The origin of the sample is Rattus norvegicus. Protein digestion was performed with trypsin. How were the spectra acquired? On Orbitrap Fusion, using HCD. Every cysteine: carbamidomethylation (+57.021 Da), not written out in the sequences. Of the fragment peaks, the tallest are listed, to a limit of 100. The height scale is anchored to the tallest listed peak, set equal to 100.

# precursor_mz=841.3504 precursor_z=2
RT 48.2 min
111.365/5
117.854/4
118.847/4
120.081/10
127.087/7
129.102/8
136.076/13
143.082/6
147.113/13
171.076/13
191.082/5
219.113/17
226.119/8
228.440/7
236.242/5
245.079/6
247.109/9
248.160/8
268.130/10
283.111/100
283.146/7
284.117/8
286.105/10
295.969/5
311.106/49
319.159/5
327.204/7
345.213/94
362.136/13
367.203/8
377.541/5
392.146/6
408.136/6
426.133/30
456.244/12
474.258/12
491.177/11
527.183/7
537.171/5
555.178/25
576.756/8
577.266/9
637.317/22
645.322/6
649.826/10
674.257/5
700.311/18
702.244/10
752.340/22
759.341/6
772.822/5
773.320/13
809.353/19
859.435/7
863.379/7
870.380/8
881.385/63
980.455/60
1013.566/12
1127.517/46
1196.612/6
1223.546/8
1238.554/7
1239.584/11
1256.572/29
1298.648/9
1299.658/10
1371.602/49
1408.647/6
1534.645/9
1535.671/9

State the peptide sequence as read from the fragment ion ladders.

The precursor at m/z 841.3504, charge 2+, has a neutral mass of 1680.686 Da.

y series | from C-terminus | start H2O + H+ (19.018):
y1 147.113: +128.095 = K
y2 248.160: +101.047 = T
y3 345.213: +97.053 = P
y4 474.258: +129.045 = E
y5 637.317: +163.059 = Y
y6 752.340: +115.023 = D
y7 881.385: +129.045 = E
y8 980.455: +99.070 = V
y9 1127.517: +147.062 = F
y10 1256.572: +129.055 = E
y11 1371.602: +115.030 = D
Last y ion to MH+: 310.09 = a gap, perhaps M(+15.99) + Y

Reading the b ions from the N-terminus, with a proton (1.007) as the start:
b2 311.106: +310.099 = a gap, perhaps M(+15.99) + Y
b3 426.133: +115.027 = D
b4 555.178: +129.045 = E
b5 702.244: +147.066 = F

So far the sequence reads [310.099]DEFVEDYEPTK, with masses in place of the unread parts.

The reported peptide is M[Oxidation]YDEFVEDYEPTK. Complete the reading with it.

310.099: M[Oxidation]Y, 310.099 by calculation
Calculated mass 1680.687 Da; observed 1680.686 Da.

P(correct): 99%
Ions assigned: immonium F = 120.081; y1-H2O = 129.102; immonium Y = 136.076; y1 = 147.113; b2-CH4SO = 247.109; y2 = 248.160; a2 = 283.111; b2 = 311.106; y3-H2O = 327.204; y3 = 345.213; b3-CH4SO = 362.136; int DEF = 392.146; b3 = 426.133; y4-H2O = 456.244; y4 = 474.258; b4-CH4SO = 491.177; a4 = 527.183; b4-H2O = 537.171; b4 = 555.178; y5 = 637.317; b5 = 702.244; y6 = 752.340; parent-CH4SO++ = 809.353; y7-H2O = 863.379; y7 = 881.385; y8 = 980.455; y9 = 1127.517; y10-H2O = 1238.554; y10 = 1256.572; y11 = 1371.602; y12 = 1534.645